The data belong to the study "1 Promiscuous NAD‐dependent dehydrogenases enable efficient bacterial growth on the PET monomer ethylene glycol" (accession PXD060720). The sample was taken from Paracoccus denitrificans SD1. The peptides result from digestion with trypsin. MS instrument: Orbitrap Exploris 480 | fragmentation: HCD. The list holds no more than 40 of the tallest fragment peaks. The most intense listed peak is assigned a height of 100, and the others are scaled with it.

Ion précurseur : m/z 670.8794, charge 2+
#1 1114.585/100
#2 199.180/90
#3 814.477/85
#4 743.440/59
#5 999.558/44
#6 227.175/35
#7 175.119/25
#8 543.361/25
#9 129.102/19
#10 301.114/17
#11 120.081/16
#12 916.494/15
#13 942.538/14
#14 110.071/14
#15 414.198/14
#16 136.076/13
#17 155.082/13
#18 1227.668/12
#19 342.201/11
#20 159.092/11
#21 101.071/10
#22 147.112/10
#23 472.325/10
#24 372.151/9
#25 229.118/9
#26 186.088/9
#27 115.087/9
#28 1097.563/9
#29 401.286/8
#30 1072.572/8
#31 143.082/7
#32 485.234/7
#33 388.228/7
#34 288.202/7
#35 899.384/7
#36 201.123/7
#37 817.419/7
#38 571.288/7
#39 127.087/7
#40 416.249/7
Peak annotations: imm Q at 101.071, internal AA-CO at 115.087, internal AA at 143.082, y1 at 175.119, internal GQ at 186.088, a2 at 199.180, internal LD-CO at 201.123, b2 at 227.175, internal LD at 229.118, y2 at 288.202, internal DGQ at 301.114, b3 at 342.201, internal DGQA at 372.151, y3 at 401.286, internal LDGQ at 414.198, y4 at 472.325, y5 at 543.361, y7 at 743.440, y8 at 814.477, y9 at 942.538, y10 at 999.558, y11-NH3 at 1097.563, y11 at 1114.585, y12 at 1227.668
Best candidate: ILDGQAAEAALIR
Confidence: confident
PTMs: none | Chemical formula: C58H101N17O19 | Cleavages seen: 11 of 12 | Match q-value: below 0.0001 | Protein match: Fmu (Sun) domain protein (Pden_0594, A1AZL2) | Stretches of unproven order: A7-E8